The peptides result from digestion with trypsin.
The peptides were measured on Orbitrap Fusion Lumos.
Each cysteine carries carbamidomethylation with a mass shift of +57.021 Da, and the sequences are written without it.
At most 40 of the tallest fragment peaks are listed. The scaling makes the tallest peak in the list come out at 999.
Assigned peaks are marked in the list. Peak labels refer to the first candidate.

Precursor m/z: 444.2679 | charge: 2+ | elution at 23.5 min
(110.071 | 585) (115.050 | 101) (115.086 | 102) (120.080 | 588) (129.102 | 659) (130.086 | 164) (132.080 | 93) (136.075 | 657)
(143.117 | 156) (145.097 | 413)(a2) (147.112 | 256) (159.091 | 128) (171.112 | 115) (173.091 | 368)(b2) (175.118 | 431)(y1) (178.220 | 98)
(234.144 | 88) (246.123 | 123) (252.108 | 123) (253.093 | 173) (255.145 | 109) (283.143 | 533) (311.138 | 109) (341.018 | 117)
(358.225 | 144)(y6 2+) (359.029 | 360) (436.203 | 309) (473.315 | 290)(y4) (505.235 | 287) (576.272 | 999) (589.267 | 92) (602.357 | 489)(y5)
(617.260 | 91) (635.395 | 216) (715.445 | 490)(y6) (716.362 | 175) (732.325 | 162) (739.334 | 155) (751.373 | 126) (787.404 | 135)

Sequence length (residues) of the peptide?
Length: 8 residues.

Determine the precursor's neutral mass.
It is 886.521 Da, since (m/z − 1.00728) × 2 gives that value.

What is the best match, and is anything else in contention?
- TALEAVKR, probability 0.99